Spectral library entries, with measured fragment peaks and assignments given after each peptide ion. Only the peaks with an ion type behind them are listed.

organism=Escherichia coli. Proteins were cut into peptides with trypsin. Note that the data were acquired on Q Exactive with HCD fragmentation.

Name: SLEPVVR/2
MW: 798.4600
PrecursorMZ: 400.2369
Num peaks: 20
60.045 4 a1
70.065 23 P immonium
72.081 18 V immonium
84.044 5 E-H2O immonium
86.097 87 L/I immonium
102.055 7 E immonium
158.092 4 y1-NH3
169.133 6 int. PV-CO
173.128 100 a2
175.119 27 y1
197.128 6 int. PV
201.123 29 b2
235.658 8 y4++
257.160 6 y2-NH3
274.187 7 y2
373.254 6 y3
453.280 4 y4-NH3
470.308 45 y4
581.336 5 y5-H2O
599.350 12 y5
Probability: 99%

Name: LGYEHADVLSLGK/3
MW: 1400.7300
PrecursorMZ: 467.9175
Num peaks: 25
102.055 11 E immonium
110.071 100 H immonium
129.102 82 y1-H2O
130.086 38 y1-NH3
136.075 78 Y immonium
143.118 31 a2
147.113 46 y1
171.112 14 b2
186.123 22 y2-H2O
187.108 12 y2-NH3
204.134 82 y2
286.139 9 int. ADV
317.218 24 y3
324.129 12 int. HAD
404.249 34 y4
470.266 41 y9++
487.191 11 int. GYEH
517.337 14 y5
525.778 9 y10-H2O++
616.404 12 y6
644.829 22 y12++
731.431 17 y7
786.344 9 b7
802.466 21 y8
939.526 11 y9
Probability: 99%

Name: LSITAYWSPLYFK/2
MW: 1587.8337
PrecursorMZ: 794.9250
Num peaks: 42
120.081 85 F immonium
129.102 43 y1-H2O
130.086 23 y1-NH3
136.076 85 Y immonium
145.097 14 int. TA-CO
147.113 42 y1
155.081 10 int. TA-H2O
159.092 36 W immonium
173.092 20 int. TA
173.128 69 a2
183.113 20 b2-H2O
183.149 32 int. PL-CO
185.092 11 int. SP
187.144 19 int. IT-CO
197.128 26 int. IT-H2O
201.123 72 b2
207.112 13 int. AY-CO
211.144 61 int. PL
215.139 32 int. IT
235.106 14 int. AY
268.165 22 int. ITA-H2O
280.165 10 int. SPL-H2O
284.161 42 int. SIT-H2O
286.176 9 int. ITA
294.181 49 y2
296.196 26 b3-H2O
298.176 30 int. SPL
302.171 26 int. SIT
336.155 16 int. TAY
350.149 12 int. YW
373.209 11 int. SITA
374.207 48 int. PLY
397.246 12 b4-H2O
457.244 55 y3
461.240 17 int. SPLY
521.275 11 int. PLYF
667.381 100 y5
754.413 54 y6
940.491 32 y7
1103.556 29 y8
1174.593 18 y9
1275.642 18 y10
Probability: 99%

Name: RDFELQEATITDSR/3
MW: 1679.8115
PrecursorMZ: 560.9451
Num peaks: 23
120.081 52 F immonium
158.092 16 y1-NH3
175.119 62 y1
187.144 18 int. TI-CO
197.128 9 int. TI-H2O
215.139 13 int. TI
217.081 9 int. TD
242.150 9 int. LQ
262.151 100 y2
377.178 10 y3
419.201 12 b3
478.225 33 y4
520.253 13 a4
548.245 66 b4
591.309 21 y5
661.330 33 b5
674.346 11 y6-H2O
692.357 32 y6
789.388 27 b6
874.426 9 y8-H2O
890.437 10 a7
892.441 15 y8
918.430 16 b7
Probability: 99%

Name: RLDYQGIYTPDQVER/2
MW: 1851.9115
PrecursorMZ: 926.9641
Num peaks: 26
136.075 7 Y immonium
157.107 10 y1-H2O
158.092 11 y1-NH3
175.118 67 y1
200.138 9 int. QV-CO
228.134 10 int. QV
270.192 11 b2
341.144 15 int. PDQ
368.192 19 b3-NH3
385.218 100 b3
464.177 17 int. DYQG
496.254 8 b8-H2O++
513.275 14 y4-H2O
531.288 95 y4
726.338 8 y6-NH3
743.368 18 y6
846.440 16 b7
918.450 71 p-NH3++
918.949 93 p-NH3++ 13C
1093.526 12 b9-NH3
1110.564 16 b9
1177.583 15 y10
1322.634 59 b11
1468.707 41 y12
1679.773 14 y14-NH3
1696.831 12 y14
Probability: 99%